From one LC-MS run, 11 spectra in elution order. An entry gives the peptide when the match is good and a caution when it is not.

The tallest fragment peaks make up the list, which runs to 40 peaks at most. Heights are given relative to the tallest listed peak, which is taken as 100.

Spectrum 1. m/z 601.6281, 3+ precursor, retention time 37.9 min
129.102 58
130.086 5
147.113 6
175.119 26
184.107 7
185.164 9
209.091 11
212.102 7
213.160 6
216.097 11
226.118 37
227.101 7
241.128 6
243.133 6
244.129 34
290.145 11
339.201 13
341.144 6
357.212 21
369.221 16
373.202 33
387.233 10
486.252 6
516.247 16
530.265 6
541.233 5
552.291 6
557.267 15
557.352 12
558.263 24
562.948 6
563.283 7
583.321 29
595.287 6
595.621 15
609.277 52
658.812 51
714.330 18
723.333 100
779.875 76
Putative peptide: DKIEVGENGDGLREDR with an M+1 precursor
Match confidence: 99%
Mods: none
Interpreted peaks: 175.119 y1 | 226.118 b2-H2O | 227.101 b2-NH3 | 243.133 int IE | 244.129 b2 | 290.145 y2 | 339.201 b3-H2O | 357.212 b3 | 373.202 y6++ | 486.252 b4 | 516.247 y9++ | 558.263 y4-NH3 | 562.948 y15+++ | 563.283 y15+++ isotope | 595.287 prec-H2O+++ | 595.621 prec-NH3+++ | 609.277 y11++ | 658.812 y12++ | 714.330 y13-H2O++ | 723.333 y13++ | 779.875 y14++

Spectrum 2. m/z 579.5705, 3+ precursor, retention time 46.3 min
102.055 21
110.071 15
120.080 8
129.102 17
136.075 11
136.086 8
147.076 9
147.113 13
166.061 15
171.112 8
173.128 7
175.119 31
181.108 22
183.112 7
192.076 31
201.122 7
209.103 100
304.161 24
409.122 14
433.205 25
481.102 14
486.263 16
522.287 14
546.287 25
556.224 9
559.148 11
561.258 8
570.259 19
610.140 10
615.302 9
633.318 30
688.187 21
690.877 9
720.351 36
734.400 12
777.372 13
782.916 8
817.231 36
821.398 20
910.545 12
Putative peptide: AHPAEEEVTSSLEER, carrying an iron(III) ion in place of three protons (+52.911 Da) at an undetermined site
Match confidence: 90%
Interpreted peaks: 102.055 imm. E | 110.071 imm. H | 173.128 int VT-CO | 175.119 y1 | 181.108 a2 | 183.112 int VT-H2O | 201.122 int VT | 209.103 b2 | 304.161 y2 | 409.122 b7++ | 433.205 y3 | 546.287 y4 | 559.148 b5 | 615.302 y5-H2O | 633.318 y5 | 688.187 b6 | 720.351 y6 | 817.231 b7 | 821.398 y7

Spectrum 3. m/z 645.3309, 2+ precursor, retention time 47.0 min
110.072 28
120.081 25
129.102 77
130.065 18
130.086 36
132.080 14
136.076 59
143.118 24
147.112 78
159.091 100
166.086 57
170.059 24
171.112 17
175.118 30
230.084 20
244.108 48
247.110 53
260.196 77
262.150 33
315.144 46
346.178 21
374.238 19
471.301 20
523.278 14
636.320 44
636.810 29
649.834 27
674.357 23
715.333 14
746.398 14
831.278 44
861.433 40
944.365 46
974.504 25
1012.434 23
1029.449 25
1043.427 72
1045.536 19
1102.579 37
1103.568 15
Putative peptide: WGALDENKDLK with an M+1 precursor
Match confidence: 99%
Mods: none
Interpreted peaks: 129.102 y1-H2O | 130.086 y1-NH3 | 147.112 y1 | 159.091 imm. W | 244.108 b2 | 260.196 y2 | 315.144 b3 | 523.278 y9++ | 636.320 prec-NH3++ | 746.398 y6 | 861.433 y7 | 974.504 y8 | 1012.434 b9-NH3 | 1029.449 b9 | 1045.536 y9 | 1102.579 y10

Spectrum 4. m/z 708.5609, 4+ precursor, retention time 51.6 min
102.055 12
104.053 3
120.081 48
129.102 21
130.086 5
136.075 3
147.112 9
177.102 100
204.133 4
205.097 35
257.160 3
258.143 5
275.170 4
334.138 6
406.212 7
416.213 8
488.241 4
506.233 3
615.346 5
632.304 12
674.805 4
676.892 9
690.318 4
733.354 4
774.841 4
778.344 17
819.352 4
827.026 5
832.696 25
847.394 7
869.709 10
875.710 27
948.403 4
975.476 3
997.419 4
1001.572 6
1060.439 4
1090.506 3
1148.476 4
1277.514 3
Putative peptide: GFEYGRPTDEEAEEEDKNTPEMQK with an M+2 precursor
Match confidence: 99%
Mods: none
Interpreted peaks: 102.055 imm. E | 104.053 imm. M | 120.081 imm. F | 129.102 y1-H2O | 130.086 y1-NH3 | 136.075 imm. Y | 147.112 y1 | 177.102 a2 | 205.097 b2 | 257.160 y2-H2O | 258.143 y2-NH3 | 275.170 y2 | 334.138 b3 | 406.212 y3 | 506.233 int EYGR | 632.304 y5 | 674.805 y11++ | 733.354 y6 | 774.841 y13++ | 778.344 y20+++ | 832.696 y21+++ | 847.394 y7 | 875.710 y22+++ | 1060.439 y18++ | 1090.506 y9

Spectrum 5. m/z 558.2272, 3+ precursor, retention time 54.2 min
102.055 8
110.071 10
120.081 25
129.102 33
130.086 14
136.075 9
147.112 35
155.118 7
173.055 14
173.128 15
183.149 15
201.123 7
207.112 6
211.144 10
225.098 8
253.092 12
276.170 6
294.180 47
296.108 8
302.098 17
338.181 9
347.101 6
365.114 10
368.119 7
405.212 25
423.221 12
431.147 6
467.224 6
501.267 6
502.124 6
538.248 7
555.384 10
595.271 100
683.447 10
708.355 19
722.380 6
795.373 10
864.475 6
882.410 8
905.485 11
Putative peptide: LSHEVSGDSLGDEFK with an iron(III) ion in place of three protons (+52.911 Da) (unlocalised)
Match confidence: 90%
Interpreted peaks: 102.055 imm. E | 110.071 imm. H | 120.081 imm. F | 129.102 y1-H2O | 130.086 y1-NH3 | 147.112 y1 | 173.055 int GD | 173.128 a2 | 201.123 b2 | 225.098 int SH | 276.170 y2-H2O | 294.180 y2 | 302.098 int GDE | 338.181 b3 | 405.212 y3-H2O | 423.221 y3 | 502.124 b4-H2O | 538.248 y4 | 595.271 y5 | 708.355 y6

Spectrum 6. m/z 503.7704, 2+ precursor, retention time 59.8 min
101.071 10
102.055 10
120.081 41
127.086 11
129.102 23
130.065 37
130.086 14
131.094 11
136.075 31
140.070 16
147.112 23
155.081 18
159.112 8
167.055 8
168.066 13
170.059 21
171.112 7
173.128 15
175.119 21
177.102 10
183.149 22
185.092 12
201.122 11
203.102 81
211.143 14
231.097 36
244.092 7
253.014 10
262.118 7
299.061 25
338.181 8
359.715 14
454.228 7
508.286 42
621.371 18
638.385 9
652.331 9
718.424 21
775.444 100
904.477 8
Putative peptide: TEGPLGLYR with an M+1 precursor
Match confidence: 90%
Mods: none
Interpreted peaks: 102.055 imm. E | 127.086 int GP-CO | 136.075 imm. Y | 155.081 int GP | 171.112 int LG | 175.119 y1 | 183.149 int PL-CO | 203.102 a2 | 211.143 int PL | 231.097 b2 | 338.181 y2 | 359.715 y6++ | 508.286 y4 | 621.371 y5 | 718.424 y6 | 775.444 y7

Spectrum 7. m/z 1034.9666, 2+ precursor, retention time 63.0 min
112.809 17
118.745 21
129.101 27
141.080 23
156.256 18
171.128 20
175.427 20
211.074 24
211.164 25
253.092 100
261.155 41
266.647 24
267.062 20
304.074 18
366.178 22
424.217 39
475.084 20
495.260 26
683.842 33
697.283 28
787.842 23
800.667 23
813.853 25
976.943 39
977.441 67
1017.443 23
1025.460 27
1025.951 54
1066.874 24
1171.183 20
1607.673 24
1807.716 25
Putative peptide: DHISEDERDDFLTAYNK with an M+1 precursor
Match confidence: 90%
Mods: none
Interpreted peaks: 129.101 y1-H2O | 253.092 b2 | 261.155 y2 | 366.178 b3 | 424.217 y3 | 495.260 y4 | 697.283 b6 | 813.853 b14-H2O++ | 976.943 y16++ | 977.441 y16++ isotope | 1025.460 prec-H2O++ | 1025.951 prec-NH3++

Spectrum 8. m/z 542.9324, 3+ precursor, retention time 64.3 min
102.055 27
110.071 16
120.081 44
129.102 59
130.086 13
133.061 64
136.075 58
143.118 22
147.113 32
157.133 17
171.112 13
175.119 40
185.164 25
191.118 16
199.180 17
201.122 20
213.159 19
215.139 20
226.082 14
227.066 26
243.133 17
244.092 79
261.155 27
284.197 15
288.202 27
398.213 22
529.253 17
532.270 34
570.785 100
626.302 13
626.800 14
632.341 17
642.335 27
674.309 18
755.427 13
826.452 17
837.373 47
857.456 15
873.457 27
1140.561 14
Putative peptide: DQLEPGC(+57.02)AILMHNK with an M+1 precursor
Match confidence: 99%
Mods: carbamidomethylation on C7
Interpreted peaks: 102.055 imm. E | 110.071 imm. H | 129.102 y1-H2O | 130.086 y1-NH3 | 147.113 y1 | 215.139 int LE-CO | 226.082 b2-H2O | 227.066 b2-NH3 | 243.133 int LE | 244.092 b2 | 261.155 y2 | 398.213 y3 | 529.253 y4 | 570.785 y10++ | 626.302 y11-H2O++ | 626.800 y11-H2O++ isotope | 642.335 y5 | 674.309 b12-H2O++ | 755.427 y6 | 826.452 y7 | 1140.561 y10

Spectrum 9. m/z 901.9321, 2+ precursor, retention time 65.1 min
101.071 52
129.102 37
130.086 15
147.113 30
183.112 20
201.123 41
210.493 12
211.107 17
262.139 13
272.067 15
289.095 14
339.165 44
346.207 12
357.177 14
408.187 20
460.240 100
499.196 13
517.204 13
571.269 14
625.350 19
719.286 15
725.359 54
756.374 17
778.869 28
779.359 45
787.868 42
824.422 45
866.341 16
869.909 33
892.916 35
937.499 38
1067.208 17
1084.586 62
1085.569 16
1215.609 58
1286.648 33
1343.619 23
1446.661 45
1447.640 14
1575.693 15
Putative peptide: Q(+0.98)VQC(+57.02)AMFIVHQPTDK
Match confidence: 99%
Mods: deamidation on Q1 and carbamidomethylation on C4
Interpreted peaks: 101.071 imm. Q | 129.102 y1-H2O | 130.086 y1-NH3 | 147.113 y1 | 201.123 a2 | 211.107 b2-H2O | 262.139 y2 | 289.095 int QC(+57.02) | 339.165 b3-H2O | 357.177 b3 | 460.240 y4 | 499.196 b4-H2O | 517.204 b4 | 571.269 y5-NH3 | 719.286 b6 | 725.359 y6 | 778.869 y13-H2O++ | 779.359 y13-NH3++ | 787.868 y13++ | 824.422 y7 | 866.341 b7 | 892.916 prec-H2O++ | 937.499 y8 | 1084.586 y9 | 1215.609 y10 | 1286.648 y11 | 1343.619 b11 | 1446.661 y12

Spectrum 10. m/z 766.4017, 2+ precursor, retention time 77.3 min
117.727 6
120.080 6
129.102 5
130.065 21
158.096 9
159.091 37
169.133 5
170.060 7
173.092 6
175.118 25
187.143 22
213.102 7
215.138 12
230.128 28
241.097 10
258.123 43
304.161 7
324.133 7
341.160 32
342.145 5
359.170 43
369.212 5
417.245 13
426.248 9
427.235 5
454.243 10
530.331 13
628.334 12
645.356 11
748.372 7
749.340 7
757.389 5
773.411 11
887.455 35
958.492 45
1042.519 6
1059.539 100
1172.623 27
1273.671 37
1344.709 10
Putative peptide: WATITANQDILER with an M+1 precursor
Match confidence: 99%
Mods: none
Interpreted peaks: 159.091 imm. W | 173.092 int AT | 175.118 y1 | 187.143 int TI-CO | 215.138 int TI | 230.128 a2 | 258.123 b2 | 304.161 y2 | 341.160 b3-H2O | 359.170 b3 | 417.245 y3 | 454.243 b4-H2O | 530.331 y4 | 628.334 y5-NH3 | 645.356 y5 | 757.389 prec-NH3++ | 773.411 y6 | 887.455 y7 | 958.492 y8 | 1042.519 y9-NH3 | 1059.539 y9 | 1172.623 y10 | 1273.671 y11 | 1344.709 y12

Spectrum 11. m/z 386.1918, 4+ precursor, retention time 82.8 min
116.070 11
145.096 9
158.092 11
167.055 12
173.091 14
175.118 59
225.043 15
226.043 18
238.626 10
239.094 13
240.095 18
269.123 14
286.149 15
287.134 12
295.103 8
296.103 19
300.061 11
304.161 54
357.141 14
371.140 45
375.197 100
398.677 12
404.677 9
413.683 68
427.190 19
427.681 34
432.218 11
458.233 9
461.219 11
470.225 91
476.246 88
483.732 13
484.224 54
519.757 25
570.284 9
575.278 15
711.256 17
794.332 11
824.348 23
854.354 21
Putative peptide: ASQSLESLLVTAER with a calcium ion in place of two protons (+37.947 Da); the site is not settled
Match confidence: 40%
Also possible: other (60%)
Interpreted peaks: 145.096 int TA-CO | 158.092 y1-NH3 | 173.091 int TA | 175.118 y1 | 238.626 y4++ | 269.123 b3-H2O | 286.149 y2-H2O | 287.134 b3 | 304.161 y2 | 357.141 b4-NH3 | 375.197 y3 | 458.233 y4-H2O | 470.225 b5-NH3 | 476.246 y4 | 854.354 b8

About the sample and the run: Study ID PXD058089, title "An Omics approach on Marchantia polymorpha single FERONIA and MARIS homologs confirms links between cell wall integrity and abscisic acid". Taxonomy: Marchantia polymorpha. The sample: run type: fraction series; material: thallus with rhizoids; pooled conditions: Tak-1, Tak-2, Mpfer-1, Mpmri-1; extract: strong cation exchange fractionation; fraction: SCX fraction 7. Digestion of the proteins employed trypsin. These are HCD spectra acquired on Q Exactive Plus.